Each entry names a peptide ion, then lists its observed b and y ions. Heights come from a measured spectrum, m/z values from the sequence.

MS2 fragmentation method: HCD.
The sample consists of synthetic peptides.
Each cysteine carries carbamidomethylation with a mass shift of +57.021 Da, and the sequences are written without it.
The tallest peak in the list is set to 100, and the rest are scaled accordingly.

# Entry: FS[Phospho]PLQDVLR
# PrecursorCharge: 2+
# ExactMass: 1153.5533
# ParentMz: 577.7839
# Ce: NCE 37
#peak_mz	relative abundance	annotation
175.119	25	y1
288.203	10	y2
315.074	7	b2
387.271	36	y3
420.751	11	y7^2
502.298	42	y4
630.357	100	y5
743.441	78	y6
840.494	44	y7

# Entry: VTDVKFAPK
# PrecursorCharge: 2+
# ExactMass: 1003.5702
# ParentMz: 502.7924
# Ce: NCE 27
#peak_mz	relative abundance	annotation
147.113	7	y1
201.123	29	b2
244.166	24	y2
315.203	7	y3
316.150	17	b3
345.221	10	y6^2
402.734	27	y7^2
415.219	6	b4
453.258	100	y8^2
462.271	14	y4
543.314	2	b5
590.366	23	y5
689.434	22	y6
761.419	19	b7
804.461	72	y7
858.472	3	b8
905.509	36	y8

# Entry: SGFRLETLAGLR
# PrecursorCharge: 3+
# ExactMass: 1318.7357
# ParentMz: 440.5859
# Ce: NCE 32
#peak_mz	relative abundance	annotation
145.061	7	b2
175.119	17	y1
208.634	2	y4^2
224.619	1	b4^2
288.203	4	y2
345.224	43	y3
345.682	2	b6^2
396.206	2	b7^2
416.262	100	y4
448.230	9	b4
514.814	5	y9^2
529.346	21	y5
561.314	5	b5
588.348	20	y10^2
616.859	19	y11^2
630.393	14	y6
690.357	25	b6
759.436	3	y7
791.405	26	b7
872.520	2	y8
904.489	4	b8

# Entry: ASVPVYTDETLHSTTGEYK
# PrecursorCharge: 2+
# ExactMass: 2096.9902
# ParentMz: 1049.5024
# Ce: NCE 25
#peak_mz	relative abundance	annotation
310.176	4	y2
496.240	1	y4
698.336	1	y6
785.368	4	y7
822.873	7	y14^2
920.934	100	y16^2
922.427	6	y8
970.468	9	y17^2
1035.510	3	y9
1136.558	3	y10
1265.601	4	y11
1313.637	1	b12
1380.628	4	y12
1481.675	10	y13
1644.739	7	y14
1743.807	1	y15
1788.829	1	b17
1840.860	7	y16

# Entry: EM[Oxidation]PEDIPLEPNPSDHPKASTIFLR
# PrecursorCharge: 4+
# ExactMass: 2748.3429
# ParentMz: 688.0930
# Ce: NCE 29
#peak_mz	relative abundance	annotation
175.119	4	y1
277.085	8	b2
435.271	2	y3
490.268	4	y13^3
516.814	6	y9^2
528.283	1	y14^3
560.634	36	y15^3
585.343	9	y10^2
618.208	9	b5
673.693	10	y18^3
686.373	3	y12^2
731.292	47	b6
734.899	81	y13^2
791.920	15	y14^2
825.096	3	y22^3
828.344	3	b7
840.447	100	y15^2
904.968	9	y16^2
941.428	4	b8
961.510	6	y17^2
1010.037	13	y18^2
1032.620	10	y9
1070.471	5	b9
1169.679	4	y10

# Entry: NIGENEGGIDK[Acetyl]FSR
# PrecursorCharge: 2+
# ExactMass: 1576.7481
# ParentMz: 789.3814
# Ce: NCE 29
#peak_mz	relative abundance	annotation
175.119	7	y1
228.134	50	b2
262.151	14	y2
285.156	11	b3
409.219	20	y3
414.198	9	b4
528.241	3	b5
579.325	24	y4
582.786	3	y10^2
657.284	7	b6
675.818	4	y12^2
694.352	36	y5
732.360	7	y13^2
807.436	11	y6
864.457	27	y7
921.479	100	y8
1050.521	33	y9
1164.564	52	y10
1293.607	15	y11
1350.628	98	y12

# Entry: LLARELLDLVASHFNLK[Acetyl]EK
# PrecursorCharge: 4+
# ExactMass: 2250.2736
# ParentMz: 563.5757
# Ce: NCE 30
#peak_mz	relative abundance	annotation
147.113	8	y1
227.175	20	b2
276.155	5	y2
348.724	7	b6^2
462.779	8	b8^2
479.261	23	y7^2
522.777	31	y8^2
558.296	71	y9^2
583.356	19	b5
607.830	64	y10^2
664.372	38	y11^2
675.709	100	y17^3
696.440	40	b6
713.404	42	y18^3
721.886	57	y12^2
778.428	7	y13^2
809.524	8	b7
820.456	25	y6
924.551	41	b8
957.515	8	y7

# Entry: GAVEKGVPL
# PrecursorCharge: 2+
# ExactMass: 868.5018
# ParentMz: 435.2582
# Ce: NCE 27
#peak_mz	relative abundance	annotation
129.066	7	b2
228.134	5	b3
229.155	100	y2
357.177	3	b4
369.711	6	b8^2
371.229	13	y7^2
485.272	3	b5
542.293	11	b6
641.362	62	b7
642.382	34	y6
741.451	13	y7

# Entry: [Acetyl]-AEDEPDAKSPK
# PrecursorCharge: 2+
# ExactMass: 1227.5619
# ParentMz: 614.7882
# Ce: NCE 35
#peak_mz	relative abundance	annotation
147.113	9	y1
243.098	31	b2
244.166	30	y2
331.198	36	y3
358.124	32	b3
371.708	33	y7^2
436.230	2	y8^2
459.293	8	y4
487.167	6	b4
493.743	5	y9^2
530.330	28	y5
558.264	6	y10^2
645.357	10	y6
742.409	100	y7
871.452	12	y8
985.411	2	b9
986.479	24	y9
1115.521	3	y10